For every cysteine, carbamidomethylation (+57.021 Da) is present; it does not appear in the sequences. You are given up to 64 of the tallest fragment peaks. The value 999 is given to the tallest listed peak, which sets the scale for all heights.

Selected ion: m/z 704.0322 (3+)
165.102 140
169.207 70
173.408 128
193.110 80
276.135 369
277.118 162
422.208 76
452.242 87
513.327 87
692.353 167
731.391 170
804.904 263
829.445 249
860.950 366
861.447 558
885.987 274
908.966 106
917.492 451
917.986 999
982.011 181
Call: FQILM(ox)YRPLYFFGVGN(deam)K (more likely than not, 75%)
Identified fragments:
- y15++, 917.986
- y14++, 861.447
- b2, 276.135
- y15-CH4SO++, 885.987
- y13++, 804.904
- y14-CH4SO++, 829.445
- y16++, 982.011
- y12++, 731.391

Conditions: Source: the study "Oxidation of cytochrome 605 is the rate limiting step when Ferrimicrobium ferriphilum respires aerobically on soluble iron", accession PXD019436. The sample derives from Ferrimicrobium acidiphilum DSM 19497. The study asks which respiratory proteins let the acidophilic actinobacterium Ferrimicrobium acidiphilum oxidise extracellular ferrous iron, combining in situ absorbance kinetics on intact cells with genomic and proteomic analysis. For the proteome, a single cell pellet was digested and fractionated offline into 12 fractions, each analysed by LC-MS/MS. Conditions of this sample: strain: DSM 19497; material: cells. Proteins were digested with trypsin. Instrument and fragmentation method: Orbitrap Fusion, HCD.